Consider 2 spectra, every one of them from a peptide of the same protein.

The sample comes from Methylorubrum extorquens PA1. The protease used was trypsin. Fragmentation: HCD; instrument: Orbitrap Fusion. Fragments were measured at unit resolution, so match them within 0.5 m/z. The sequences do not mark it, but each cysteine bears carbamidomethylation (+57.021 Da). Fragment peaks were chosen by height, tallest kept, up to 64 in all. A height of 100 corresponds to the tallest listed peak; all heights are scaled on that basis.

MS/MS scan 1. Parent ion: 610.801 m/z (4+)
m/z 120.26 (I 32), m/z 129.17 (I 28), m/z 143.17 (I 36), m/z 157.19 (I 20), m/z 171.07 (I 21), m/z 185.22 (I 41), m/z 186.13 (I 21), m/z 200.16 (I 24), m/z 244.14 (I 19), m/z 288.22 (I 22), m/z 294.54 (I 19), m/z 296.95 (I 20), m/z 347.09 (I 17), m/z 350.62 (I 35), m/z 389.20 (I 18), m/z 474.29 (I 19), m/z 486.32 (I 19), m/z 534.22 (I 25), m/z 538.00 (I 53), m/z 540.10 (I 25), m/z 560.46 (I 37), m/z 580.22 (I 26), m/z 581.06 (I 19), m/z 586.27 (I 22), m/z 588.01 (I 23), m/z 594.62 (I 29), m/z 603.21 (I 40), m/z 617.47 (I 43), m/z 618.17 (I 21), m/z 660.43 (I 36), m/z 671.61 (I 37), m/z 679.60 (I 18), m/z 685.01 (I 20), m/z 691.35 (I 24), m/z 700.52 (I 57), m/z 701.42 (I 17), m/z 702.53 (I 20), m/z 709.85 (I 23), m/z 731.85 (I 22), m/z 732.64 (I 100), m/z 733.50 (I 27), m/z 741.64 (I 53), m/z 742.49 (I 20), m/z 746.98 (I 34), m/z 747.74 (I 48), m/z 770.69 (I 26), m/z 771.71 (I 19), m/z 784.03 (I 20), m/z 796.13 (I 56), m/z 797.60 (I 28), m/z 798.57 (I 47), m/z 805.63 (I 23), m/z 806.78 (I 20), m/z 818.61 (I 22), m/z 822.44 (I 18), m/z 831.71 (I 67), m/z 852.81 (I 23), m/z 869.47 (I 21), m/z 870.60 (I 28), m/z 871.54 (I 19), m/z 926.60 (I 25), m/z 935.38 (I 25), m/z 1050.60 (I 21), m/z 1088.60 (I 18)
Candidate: EAGLDREILAHFQMEPETEPK
Confidence: very strong
Also possible: none
Ion assignments: {"y6+": 700.52, "b14+++": 538.00, "y19+++": 747.74, "y5+": 603.21, "y6++": 350.62, "imm(F)": 120.26, "y1-H2O+": 129.17, "b14-H2O++": 797.60, "y5-NH3+": 586.27, "b13-H2O++": 731.85, "b10-H2O+": 1050.60, "y10++": 618.17, "y4+": 474.29, "b5+": 486.32, "y2+": 244.14, "y9+": 1088.60, "y6+ isotope": 701.42}

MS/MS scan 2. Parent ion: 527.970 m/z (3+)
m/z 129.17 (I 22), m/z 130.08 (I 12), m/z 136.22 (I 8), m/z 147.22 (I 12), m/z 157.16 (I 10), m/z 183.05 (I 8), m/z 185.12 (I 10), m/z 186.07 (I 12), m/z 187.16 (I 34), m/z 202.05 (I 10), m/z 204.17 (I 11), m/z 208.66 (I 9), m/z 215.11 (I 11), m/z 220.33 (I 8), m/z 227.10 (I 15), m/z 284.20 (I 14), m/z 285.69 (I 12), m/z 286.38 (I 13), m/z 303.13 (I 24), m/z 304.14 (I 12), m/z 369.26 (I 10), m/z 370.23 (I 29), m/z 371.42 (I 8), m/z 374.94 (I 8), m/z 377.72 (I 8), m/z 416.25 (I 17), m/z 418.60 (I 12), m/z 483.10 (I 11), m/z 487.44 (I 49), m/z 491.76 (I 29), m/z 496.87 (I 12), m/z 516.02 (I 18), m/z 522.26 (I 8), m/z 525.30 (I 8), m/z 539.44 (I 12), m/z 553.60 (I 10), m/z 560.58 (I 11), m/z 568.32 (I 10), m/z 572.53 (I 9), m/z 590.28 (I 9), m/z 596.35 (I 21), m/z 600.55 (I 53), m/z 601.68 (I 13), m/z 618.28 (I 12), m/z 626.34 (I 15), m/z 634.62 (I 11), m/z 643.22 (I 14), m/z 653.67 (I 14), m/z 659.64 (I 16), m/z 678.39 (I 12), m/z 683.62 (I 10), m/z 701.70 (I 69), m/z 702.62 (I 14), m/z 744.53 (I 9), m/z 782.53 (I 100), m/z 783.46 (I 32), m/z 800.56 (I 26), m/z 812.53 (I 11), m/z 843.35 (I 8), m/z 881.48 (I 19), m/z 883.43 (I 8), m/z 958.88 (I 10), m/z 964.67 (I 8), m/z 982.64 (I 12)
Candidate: VRNPEGEVTIAIVGK
Confidence: very strong
Also possible: none
Ion assignments: {"b7+": 782.53, "y7+": 701.70, "y6+": 600.55, "y5+": 487.44, "y2-NH3+": 187.16, "b7+ isotope": 783.46, "b9++": 491.76, "b3+": 370.23, "y8+": 800.56, "y3+": 303.13, "b5+": 596.35, "b8+": 881.48, "y4+": 416.25, "y7+ isotope": 702.62, "y6+ isotope": 601.68, "y2-H2O+ or b3++": 186.07, "y1+": 147.22, "b9+": 982.64, "y2+": 204.17, "b3+ isotope": 371.42, "b9-H2O+": 964.67, "parent-H2O+++": 522.26}

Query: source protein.
CTP synthase (pyrG, B7KUU9).

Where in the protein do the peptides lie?
EAGLDREILAHFQMEPETEPK (252-272), VRNPEGEVTIAIVGK (283-297).

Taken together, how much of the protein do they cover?
Coverage = 36/542 residues = 7%.